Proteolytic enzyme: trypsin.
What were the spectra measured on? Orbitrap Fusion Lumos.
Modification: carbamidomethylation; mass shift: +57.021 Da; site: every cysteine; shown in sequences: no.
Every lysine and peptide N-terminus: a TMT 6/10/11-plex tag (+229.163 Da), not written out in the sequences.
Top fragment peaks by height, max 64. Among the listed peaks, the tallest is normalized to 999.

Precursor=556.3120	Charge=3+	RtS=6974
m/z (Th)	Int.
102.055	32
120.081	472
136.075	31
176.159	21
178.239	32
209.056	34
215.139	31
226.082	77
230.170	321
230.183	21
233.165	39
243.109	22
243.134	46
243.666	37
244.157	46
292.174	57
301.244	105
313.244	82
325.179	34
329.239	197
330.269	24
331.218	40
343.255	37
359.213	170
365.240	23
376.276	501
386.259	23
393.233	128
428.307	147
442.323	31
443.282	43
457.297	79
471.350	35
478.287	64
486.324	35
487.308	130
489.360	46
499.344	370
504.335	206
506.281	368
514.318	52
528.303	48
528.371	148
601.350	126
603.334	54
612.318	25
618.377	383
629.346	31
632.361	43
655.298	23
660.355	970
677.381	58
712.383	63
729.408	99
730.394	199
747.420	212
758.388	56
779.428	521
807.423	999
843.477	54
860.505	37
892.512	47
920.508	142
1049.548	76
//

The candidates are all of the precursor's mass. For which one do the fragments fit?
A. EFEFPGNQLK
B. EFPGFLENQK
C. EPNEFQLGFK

B
Matches among the b and y ions: 4 for A, 12 for B and 2 for C.

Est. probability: 0.99
What each peak is: 807.42 is b5, 660.36 is b4, 779.43 is a5, 376.28 is y1, 120.08 is imm(F), 618.38 is y3, 506.28 is b2, 230.17 is intact tag, 747.42 is y4, 504.34 is y2, 730.39 is y4-NH3, 359.21 is b1, 920.51 is b6, 487.31 is y2-NH3, 601.35 is y3-NH3, 729.41 is y4-H2O, 1049.55 is b7, 478.29 is a2, 603.33 is b3, 843.48 is y5-NH3, 892.51 is a6, 244.16 is y2-NH3(2+), 243.13 is internal-LE, 632.36 is a4, 331.22 is a1, 860.51 is y5, 486.32 is y2-H2O, 102.06 is imm(E), 215.14 is internal-LE-CO, 243.11 is internal-NQ